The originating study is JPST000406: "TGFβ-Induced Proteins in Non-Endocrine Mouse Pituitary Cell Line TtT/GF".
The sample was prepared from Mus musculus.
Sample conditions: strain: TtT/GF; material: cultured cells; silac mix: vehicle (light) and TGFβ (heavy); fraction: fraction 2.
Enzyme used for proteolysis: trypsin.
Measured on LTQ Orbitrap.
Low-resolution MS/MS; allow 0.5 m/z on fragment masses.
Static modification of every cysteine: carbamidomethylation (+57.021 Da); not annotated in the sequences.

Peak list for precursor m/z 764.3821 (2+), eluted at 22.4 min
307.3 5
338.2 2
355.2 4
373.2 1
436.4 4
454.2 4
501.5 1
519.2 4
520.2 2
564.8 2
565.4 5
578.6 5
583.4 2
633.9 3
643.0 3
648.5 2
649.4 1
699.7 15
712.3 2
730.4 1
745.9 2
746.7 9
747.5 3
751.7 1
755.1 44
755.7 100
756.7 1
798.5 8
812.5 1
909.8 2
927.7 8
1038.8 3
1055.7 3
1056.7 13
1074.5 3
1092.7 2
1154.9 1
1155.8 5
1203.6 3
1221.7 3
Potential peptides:
1) ENEVEEVK(+6)EEGPK(+6) (prob. 0.99)
Monoisotopic mass: 1526.7503 Da
Error: -0.4 ppm
From protein: SERPINE1 mRNA-binding protein 1 (Serbp1, Q9CY58)
Protein positions: 273-285
Organism: Mus musculus
Order not fixed by the main ion series: E1-N2, G11-K13
Fragment annotation: 755.7 = precursor-H2O(2+), 699.7 = y6, 1056.7 = y9, 927.7 = y8, 798.5 = y7, 578.6 = y10(2+), 307.3 = y3, 565.4 = y5, 1155.8 = y10, 355.2 = b3-H2O, 436.4 = y4, 454.2 = b4-H2O, 1221.7 = b10, 643.0 = y11(2+), 1074.5 = b9-H2O, 1038.8 = y9-H2O, 1203.6 = b10-H2O, 1092.7 = b9, 583.4 = b5-H2O, 812.5 = b7-NH3, 373.2 = b3